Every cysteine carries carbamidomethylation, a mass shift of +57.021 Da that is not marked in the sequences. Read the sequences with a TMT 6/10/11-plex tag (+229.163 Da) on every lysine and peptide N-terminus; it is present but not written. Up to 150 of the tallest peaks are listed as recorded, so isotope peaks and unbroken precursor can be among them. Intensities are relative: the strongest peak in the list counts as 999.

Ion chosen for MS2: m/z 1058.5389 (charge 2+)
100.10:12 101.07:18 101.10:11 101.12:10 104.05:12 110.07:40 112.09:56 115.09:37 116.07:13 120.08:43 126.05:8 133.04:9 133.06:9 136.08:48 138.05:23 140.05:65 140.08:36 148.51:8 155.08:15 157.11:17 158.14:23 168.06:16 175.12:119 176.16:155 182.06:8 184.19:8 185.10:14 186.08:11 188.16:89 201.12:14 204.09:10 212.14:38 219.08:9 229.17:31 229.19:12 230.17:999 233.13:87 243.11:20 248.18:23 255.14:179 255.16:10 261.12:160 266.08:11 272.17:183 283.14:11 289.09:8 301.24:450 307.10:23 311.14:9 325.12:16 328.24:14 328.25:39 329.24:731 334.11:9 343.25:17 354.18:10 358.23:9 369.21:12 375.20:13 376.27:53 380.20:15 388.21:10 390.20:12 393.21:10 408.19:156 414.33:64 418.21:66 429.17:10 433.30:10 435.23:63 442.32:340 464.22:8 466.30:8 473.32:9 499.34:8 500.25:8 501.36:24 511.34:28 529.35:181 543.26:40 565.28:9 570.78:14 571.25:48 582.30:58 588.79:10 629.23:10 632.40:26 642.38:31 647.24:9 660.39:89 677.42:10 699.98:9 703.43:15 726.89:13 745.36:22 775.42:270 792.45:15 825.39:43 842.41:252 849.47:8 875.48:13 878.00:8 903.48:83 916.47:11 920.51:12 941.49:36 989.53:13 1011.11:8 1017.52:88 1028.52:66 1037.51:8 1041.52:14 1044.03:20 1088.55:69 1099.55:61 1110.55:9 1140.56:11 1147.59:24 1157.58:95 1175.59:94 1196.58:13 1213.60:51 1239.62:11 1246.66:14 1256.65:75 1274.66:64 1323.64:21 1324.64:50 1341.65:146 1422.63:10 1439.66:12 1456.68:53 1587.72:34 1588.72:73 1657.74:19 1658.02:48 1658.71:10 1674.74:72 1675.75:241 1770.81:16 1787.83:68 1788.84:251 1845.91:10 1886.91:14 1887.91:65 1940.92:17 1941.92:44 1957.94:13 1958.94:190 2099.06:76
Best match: VISMDQNASVPYFYPR (prob. 99%)
Mods: only the fixed ones
Formula: C94[13C]4H147N22[15N]O27S
Theoretical neutral mass: 2115.0662 Da
Explained intensity: 72%
Bond coverage: 15 of 15
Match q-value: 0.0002
Residues whose order the peaks leave open: none
Fragment assignments: 175.12 y1; 272.17 y2; 435.23 y3; 582.30 y4; 745.36 y5; 842.41 y6; 941.49 y7; 1028.52 y8; 1099.55 y9; 1213.60 y10; 1341.65 y11; 1456.68 y12; 1587.72 y13; 1674.74 y14; 1787.83 y15; 329.24 b1; 442.32 b2; 529.35 b3; 660.39 b4; 775.42 b5; 903.48 b6; 1017.52 b7; 1088.55 b8; 1175.59 b9; 1274.66 b10; 157.11 y1-H2O; 255.14 y2-NH3; 418.21 y3-NH3; 565.28 y4-NH3; 825.39 y6-NH3; 1323.64 y11-H2O; 1439.66 y12-NH3; 1770.81 y15-NH3; 511.34 b3-H2O; 642.38 b4-H2O; 1157.58 b9-H2O; 1256.65 b10-H2O; 301.24 a1; 414.33 a2; 501.36 a3; 632.40 a4; 875.48 a6; 989.53 a7; 1147.59 a9; 1246.66 a10; 201.12 int IS; 219.08 int SM; 233.13 int PY-CO; 243.11 int QN; 261.12 int PY; 283.14 int YF-CO; 311.14 int YF; 334.11 int SMD; 408.19 int PYF; 429.17 int DQNA; 571.25 int PYFY; 101.07 imm Q; 104.05 imm M; 112.09 imm R-NH3; 120.08 imm F; 136.08 imm Y; 230.17 whole tag

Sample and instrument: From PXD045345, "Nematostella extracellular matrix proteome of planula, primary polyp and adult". The sample is from Nematostella vectensis. Sample conditions: material: decellularized mesoglea (extracellular matrix). The peptides come from proteins digested with trypsin. Measured on Q Exactive.